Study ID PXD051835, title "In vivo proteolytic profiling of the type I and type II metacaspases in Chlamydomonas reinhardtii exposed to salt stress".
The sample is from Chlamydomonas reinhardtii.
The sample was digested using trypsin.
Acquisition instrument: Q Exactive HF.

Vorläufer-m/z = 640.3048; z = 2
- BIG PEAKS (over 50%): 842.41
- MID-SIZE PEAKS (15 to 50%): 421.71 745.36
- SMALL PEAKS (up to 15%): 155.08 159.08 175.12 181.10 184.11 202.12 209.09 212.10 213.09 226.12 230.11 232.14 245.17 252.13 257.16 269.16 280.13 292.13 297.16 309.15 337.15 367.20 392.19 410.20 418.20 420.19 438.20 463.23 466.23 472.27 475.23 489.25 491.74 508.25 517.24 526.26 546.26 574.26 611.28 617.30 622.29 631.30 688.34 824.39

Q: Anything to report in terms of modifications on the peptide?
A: Yes, cyclisation to pyroglutamate on the N-terminus.

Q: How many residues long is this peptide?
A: Its length is 15 residues.

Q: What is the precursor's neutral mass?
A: Taking the proton mass 1.00728 off the m/z and then multiplying by 2 gives 1278.595 Da.

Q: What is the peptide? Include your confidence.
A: [-17.0265]-QPAGTPGAAAGGEGR (prob. 99%)

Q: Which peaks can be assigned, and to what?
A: {"int PG": 155.08, "int GT": 159.08, "y1": 175.12, "a2": 181.10, "b2": 209.09, "int AGT-18": 212.10, "int PAG": 226.12, "int AGT": 230.11, "y2": 232.14, "a3": 252.13, "b3": 280.13, "int PGAA": 297.16, "y7^2": 309.15, "b4": 337.15, "a5": 410.20, "y4": 418.20, "b5-18": 420.19, "y10^2": 421.71, "b5": 438.20, "y11-18^2": 463.23, "y5": 475.23, "y12-18^2": 491.74, "b6-18": 517.24, "y6": 546.26, "b7-18": 574.26, "y7": 617.30, "p-18^2": 631.30, "y8": 688.34, "y9": 745.36, "y10": 842.41}

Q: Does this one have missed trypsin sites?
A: No, none.

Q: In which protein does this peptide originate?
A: Uncharacterized protein (CHLRE_09g391100v5, A0A2K3DDH8), residues 386 to 400.

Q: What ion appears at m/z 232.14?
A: m/z: 232.14 | Ion: y2 | Description: the last 2 residues (GR), charge 1+